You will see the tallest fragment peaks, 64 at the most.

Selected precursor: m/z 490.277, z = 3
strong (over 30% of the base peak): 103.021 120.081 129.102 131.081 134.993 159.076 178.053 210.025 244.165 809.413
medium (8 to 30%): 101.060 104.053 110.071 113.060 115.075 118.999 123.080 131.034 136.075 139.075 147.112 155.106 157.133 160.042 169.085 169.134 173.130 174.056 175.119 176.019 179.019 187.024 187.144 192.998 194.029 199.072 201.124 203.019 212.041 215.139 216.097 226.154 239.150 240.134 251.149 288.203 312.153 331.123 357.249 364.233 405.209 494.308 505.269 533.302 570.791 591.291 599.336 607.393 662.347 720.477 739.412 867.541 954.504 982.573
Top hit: SAITNDFLLHLPK, probability 0.99
Intensity explained: 36% | Cleavages seen: 10 of 12 | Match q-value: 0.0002 | From protein: Dynein axonemal heavy chain 3 (Dnah3, Q8BW94) | Species: Mus musculus | Measured neutral mass: 1467.809 Da | Order taken from the database: S1-A2, T4-N5
Peaks accounted for: 110.071 [Imm-H], 120.081 [Imm-F], 129.102 [y1-H2O], 131.081 [a2], 147.112 [y1], 159.076 [b2], 226.154 [y2-H2O], 244.165 [y2], 331.123 [int(TND)], 357.249 [y3], 364.233 [int(LLH)], 494.308 [y4], 599.336 [y10 2+], 607.393 [y5], 720.477 [y6], 867.541 [y7], 982.573 [y8]

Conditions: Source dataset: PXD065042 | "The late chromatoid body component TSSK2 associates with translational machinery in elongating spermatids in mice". This one is from Mus musculus. Experimental condition: strain: C57BL/6; material: testis lysate; treatment: anti-TSSK2 immunoprecipitation; extract: co-immunoprecipitation on Protein G beads. Protease for the digest: trypsin. Mass spectrometer Q Exactive HF, fragmentation HCD.